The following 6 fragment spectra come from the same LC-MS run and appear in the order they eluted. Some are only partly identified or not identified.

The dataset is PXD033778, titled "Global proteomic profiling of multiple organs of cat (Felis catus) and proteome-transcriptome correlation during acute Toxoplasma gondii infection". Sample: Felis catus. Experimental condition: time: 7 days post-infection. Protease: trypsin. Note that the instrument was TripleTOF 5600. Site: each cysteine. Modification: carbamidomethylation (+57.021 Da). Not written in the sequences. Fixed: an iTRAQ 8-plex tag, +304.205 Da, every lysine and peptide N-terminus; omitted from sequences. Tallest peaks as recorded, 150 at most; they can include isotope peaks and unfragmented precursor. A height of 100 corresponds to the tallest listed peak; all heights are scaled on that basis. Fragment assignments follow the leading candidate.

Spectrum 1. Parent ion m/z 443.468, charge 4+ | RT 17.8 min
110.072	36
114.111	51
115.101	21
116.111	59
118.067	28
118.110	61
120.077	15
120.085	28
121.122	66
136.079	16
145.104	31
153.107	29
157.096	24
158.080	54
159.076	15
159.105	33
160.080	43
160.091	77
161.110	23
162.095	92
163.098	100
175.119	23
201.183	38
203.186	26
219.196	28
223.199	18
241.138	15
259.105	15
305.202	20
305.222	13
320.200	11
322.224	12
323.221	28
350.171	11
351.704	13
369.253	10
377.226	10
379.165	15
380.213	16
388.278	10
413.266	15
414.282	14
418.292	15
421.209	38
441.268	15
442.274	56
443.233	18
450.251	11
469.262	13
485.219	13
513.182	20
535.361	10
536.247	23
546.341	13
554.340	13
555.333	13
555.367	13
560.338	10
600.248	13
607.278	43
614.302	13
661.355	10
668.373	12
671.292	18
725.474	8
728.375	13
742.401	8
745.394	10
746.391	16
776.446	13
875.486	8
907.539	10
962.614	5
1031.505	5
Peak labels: 110.072: immonium H, 114.111: tag reporter, 116.111: tag reporter, 118.110: tag reporter, 121.122: tag reporter, 136.079: immonium Y, 175.119: y1+, 351.704: b3++, 380.213: b4++, 414.282: a1+, 485.219: y3+, 536.247: y4-CH4SO+, 555.367: b2+, 600.248: y4+, 671.292: y5+
Best hit: HIM[Oxidation]GQNVADYM[Oxidation]R (prob. 0.90)
Calculated monoisotopic mass: 1769.8496 Da
Source protein: Large ribosomal subunit protein uL18 (RPL5, A0ABI7XNL3)
Species: Felis catus
Precursor neutral mass: 1769.843 Da
Residues the ladder does not order: H1-I2, Q5-V7, Y10-M11

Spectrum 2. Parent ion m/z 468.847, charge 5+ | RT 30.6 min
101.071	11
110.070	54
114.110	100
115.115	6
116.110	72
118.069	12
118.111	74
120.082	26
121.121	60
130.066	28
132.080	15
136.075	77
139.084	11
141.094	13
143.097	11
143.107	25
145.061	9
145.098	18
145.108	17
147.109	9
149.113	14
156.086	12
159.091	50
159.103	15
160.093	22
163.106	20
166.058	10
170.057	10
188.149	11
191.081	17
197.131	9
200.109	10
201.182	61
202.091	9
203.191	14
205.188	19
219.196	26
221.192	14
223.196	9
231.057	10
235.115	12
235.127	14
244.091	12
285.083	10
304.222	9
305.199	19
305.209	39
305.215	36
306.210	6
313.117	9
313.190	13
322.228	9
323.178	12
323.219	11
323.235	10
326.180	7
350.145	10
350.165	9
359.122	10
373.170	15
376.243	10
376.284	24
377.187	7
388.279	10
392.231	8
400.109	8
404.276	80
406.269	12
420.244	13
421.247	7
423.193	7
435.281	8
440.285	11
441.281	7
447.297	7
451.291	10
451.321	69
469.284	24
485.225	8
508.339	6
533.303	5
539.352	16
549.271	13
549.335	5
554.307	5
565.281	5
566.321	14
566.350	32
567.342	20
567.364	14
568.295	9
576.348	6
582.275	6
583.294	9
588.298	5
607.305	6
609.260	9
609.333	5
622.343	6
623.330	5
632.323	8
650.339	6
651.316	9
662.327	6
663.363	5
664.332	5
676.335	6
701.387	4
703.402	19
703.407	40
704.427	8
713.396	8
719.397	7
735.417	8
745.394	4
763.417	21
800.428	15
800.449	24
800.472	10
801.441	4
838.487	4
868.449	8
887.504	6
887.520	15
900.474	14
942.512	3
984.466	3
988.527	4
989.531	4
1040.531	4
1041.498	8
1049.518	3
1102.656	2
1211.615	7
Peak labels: 101.071: immonium Q, 110.070: immonium H, 114.110: tag reporter, 115.115: tag reporter, 116.110: tag reporter, 118.111: tag reporter, 121.121: tag reporter, 136.075: immonium Y, 159.091: immonium W, 305.209: tag ion, 306.210: tag ion M+1, 350.145: PHD internal, 376.284: a1+, 404.276: b1+, 451.321: y1+, 539.352: a2+, 549.335: b2-H2O+, 566.350: y2+, 567.342: b2+, 703.402: y3+, 735.417: b3-H2O+, 800.449: y4+, 868.449: b4+, 988.527: y6+, 989.531: y6+ M+1
Best hit: VYWDNGAQITSPHDK selected as M+1 (prob. 0.60)
Precursor neutral mass: 2339.199 Da (M+1 peak)

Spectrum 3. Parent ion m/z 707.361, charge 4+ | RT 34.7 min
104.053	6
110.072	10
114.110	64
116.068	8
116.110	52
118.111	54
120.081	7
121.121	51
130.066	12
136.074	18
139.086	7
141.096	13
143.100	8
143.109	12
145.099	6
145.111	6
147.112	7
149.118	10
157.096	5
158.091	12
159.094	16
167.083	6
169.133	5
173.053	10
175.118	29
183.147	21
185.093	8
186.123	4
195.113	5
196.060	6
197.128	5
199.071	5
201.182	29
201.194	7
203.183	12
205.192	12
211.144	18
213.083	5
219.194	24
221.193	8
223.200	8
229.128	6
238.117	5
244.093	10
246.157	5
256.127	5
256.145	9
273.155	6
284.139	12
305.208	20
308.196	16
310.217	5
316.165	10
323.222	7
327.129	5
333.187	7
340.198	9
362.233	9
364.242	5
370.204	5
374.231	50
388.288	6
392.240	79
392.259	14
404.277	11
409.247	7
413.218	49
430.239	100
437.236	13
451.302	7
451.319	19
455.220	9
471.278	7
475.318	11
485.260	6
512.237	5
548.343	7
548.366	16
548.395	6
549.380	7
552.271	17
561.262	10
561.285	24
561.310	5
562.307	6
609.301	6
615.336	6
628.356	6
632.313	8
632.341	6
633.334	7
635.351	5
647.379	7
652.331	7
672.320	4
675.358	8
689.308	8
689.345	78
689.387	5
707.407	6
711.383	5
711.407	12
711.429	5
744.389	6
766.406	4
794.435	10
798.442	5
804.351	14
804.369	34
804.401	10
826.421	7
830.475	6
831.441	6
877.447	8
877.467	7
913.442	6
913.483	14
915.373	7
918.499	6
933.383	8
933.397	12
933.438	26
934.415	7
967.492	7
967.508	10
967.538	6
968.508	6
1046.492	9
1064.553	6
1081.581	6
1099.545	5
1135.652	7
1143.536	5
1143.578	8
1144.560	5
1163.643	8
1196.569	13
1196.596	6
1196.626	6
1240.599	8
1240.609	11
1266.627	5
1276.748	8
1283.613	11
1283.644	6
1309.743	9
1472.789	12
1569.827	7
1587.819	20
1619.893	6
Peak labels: 104.053: immonium M, 114.110: tag reporter, 116.110: tag reporter, 118.111: tag reporter, 121.121: tag reporter, 136.074: immonium Y, 158.091: y1-NH3+, 159.094: immonium W, 175.118: y1+, 229.128: y2-NH3+, 238.117: PSA-H2O internal, 244.093: DGA internal, 246.157: y2+, 256.127: PSA internal, 308.196: PPL internal, 316.165: y3-NH3+, 333.187: y3+, 364.242: a1+, 392.240: b1+, 413.218: y4-NH3+, 430.239: y4+, 437.236: PPLE internal, 471.278: b2-H2O+, 512.237: PLEDG internal, 561.285: y5+, 632.313: y6+, 647.379: a3+, 672.320: y7-NH3+, 689.345: y7+, 744.389: b4-H2O+, 804.369: y8+, 933.397: y9+, 967.492: y15-NH3++, 1046.492: y10+, 1143.536: y11+, 1240.599: y12+, 1569.827: b8-NH3+
Best hit: SPWSNKYDPPLEDGAMPSAR (prob. 0.99)
Calculated monoisotopic mass: 2825.4268 Da
Source protein: F-actin-capping protein subunit beta (CAPZB, A0ABI7ZEQ1)
Species: Felis catus
Precursor neutral mass: 2825.415 Da
Residues the ladder does not order: P2-D8

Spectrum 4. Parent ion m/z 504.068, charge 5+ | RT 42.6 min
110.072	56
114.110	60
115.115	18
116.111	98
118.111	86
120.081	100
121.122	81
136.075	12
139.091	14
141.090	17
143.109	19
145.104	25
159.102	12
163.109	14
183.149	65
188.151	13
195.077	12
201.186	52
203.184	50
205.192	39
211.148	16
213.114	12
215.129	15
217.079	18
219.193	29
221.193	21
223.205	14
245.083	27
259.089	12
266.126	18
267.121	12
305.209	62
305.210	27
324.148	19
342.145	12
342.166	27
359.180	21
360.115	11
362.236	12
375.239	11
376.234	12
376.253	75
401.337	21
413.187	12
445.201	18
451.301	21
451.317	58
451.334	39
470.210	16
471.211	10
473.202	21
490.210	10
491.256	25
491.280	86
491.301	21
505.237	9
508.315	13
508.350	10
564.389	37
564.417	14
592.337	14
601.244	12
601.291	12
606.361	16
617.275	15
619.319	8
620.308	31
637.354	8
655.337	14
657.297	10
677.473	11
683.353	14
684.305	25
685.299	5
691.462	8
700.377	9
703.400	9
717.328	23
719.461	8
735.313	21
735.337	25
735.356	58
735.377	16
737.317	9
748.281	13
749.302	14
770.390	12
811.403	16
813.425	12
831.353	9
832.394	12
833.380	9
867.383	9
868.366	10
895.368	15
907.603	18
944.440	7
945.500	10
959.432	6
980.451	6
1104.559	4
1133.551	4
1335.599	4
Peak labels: 110.072: immonium H, 114.110: tag reporter, 115.115: tag reporter, 116.111: tag reporter, 118.111: tag reporter, 121.122: tag reporter, 305.210: tag ion, 376.253: b1+, 451.317: y1+, 470.210: GFHQ internal, 471.211: GFHQ internal M+1, 491.280: b2+, 620.308: b3+, 677.473: y3+, 717.328: b4-H2O+, 735.337: b4+, 832.394: b5+, 945.500: b6+, 1133.551: b8+
Best hit: ADEDPIMGFHQM[Oxidation]FLLK (prob. 0.65); alternatively ADEDPIM[Oxidation]GFHQMFLLK (prob. 0.35)
The doubt is over which residue is modified.
Source protein: NTF2-related export protein (NUTF2, A0ABI7W8F0)
Species: Felis catus
Precursor neutral mass: 2515.304 Da

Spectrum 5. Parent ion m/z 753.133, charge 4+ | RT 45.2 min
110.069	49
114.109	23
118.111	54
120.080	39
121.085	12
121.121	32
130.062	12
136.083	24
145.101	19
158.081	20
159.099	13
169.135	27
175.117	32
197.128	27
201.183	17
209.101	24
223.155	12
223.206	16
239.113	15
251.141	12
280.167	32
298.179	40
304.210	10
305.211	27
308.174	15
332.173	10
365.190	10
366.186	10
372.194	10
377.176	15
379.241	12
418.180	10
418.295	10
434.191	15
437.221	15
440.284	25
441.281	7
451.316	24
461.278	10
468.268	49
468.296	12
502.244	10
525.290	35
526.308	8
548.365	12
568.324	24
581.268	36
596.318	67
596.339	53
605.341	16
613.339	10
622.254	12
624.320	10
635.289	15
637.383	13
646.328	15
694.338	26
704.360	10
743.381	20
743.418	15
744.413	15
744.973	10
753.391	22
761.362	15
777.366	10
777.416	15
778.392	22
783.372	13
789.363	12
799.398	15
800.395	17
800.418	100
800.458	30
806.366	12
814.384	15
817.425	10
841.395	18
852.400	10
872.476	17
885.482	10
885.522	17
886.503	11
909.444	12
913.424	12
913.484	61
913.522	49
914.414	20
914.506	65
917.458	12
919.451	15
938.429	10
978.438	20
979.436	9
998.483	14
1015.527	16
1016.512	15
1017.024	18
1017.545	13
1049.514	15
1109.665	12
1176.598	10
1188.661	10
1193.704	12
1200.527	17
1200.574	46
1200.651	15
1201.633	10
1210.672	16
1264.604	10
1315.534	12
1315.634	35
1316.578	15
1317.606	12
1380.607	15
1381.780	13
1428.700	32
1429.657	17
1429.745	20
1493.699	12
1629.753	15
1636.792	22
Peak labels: 110.069: immonium H, 114.109: tag reporter, 118.111: tag reporter, 121.121: tag reporter, 175.117: y1+, 305.211: tag ion, 377.176: y3+, 434.191: y4+, 440.284: a1+, 468.268: b1+, 525.290: b2+, 581.268: y5+, 596.339: b3+, 605.341: PVTVAH internal, 694.338: y6+, 800.418: b5+, 806.366: y14-H2O++, 841.395: y7+, 913.522: b6+, 978.438: y8+, 979.436: y8+ M+1, 1200.574: y11-CH4SO+, 1210.672: b9+, 1629.753: y14+
Best hit: YGAFGLPVTVAHLDGQTHM[Oxidation]LFGSDR (prob. 0.99)
Calculated monoisotopic mass: 3008.5121 Da
Source protein: DSBA-like thioredoxin domain-containing protein (GSTK1, A0ABI7Y9V5)
Species: Felis catus
Precursor neutral mass: 3008.503 Da
Residues the ladder does not order: F4-G5, P7-T9, V10-A11, H12-T17, S23-D24

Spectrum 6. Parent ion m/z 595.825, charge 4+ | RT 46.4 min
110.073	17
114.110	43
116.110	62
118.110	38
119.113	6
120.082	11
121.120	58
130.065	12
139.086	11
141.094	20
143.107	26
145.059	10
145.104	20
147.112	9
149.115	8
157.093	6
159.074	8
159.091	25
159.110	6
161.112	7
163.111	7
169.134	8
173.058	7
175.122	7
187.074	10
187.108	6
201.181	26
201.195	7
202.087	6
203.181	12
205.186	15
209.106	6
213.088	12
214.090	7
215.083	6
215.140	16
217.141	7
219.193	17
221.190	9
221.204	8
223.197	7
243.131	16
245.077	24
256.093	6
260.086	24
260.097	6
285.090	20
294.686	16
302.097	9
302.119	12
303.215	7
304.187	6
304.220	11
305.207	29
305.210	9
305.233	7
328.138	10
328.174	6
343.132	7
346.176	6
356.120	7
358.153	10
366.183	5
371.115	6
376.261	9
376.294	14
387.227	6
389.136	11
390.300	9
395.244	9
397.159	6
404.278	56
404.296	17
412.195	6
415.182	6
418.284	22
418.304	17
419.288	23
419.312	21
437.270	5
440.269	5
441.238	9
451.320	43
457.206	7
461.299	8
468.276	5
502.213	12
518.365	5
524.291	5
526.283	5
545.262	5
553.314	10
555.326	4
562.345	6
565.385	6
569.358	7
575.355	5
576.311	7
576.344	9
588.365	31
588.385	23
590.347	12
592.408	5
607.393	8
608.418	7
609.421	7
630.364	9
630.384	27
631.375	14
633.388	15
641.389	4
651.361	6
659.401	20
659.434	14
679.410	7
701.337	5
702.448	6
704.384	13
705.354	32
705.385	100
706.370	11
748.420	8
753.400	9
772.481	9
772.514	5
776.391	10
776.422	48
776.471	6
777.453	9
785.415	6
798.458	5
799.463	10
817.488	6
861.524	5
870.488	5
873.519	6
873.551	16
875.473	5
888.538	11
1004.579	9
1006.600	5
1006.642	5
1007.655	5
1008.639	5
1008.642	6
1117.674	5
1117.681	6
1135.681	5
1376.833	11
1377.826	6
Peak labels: 110.073: immonium H, 114.110: tag reporter, 116.110: tag reporter, 118.110: tag reporter, 119.113: tag reporter, 121.120: tag reporter, 159.091: immonium W, 260.086: SGD internal, 294.686: y2++, 302.097: GDE internal, 305.210: tag ion, 346.176: LMT internal, 404.278: b1+, 415.182: GDEL internal, 437.270: y5++, 451.320: y1+, 588.385: y2+, 590.347: b2+, 659.401: y3+, 705.385: b3+, 753.400: y11++, 772.481: y4+, 776.422: b4+, 873.551: y5+, 875.473: b5+, 1004.579: y6+, 1117.674: y7+
Best hit: VWDAVSGDELMTLAHK (prob. 0.99)
Calculated monoisotopic mass: 2379.2718 Da
Source protein: Serine-threonine kinase receptor-associated protein (STRAP, A0ABI7Z2K7)
Species: Felis catus
Precursor neutral mass: 2379.271 Da
Residues the ladder does not order: S6-E9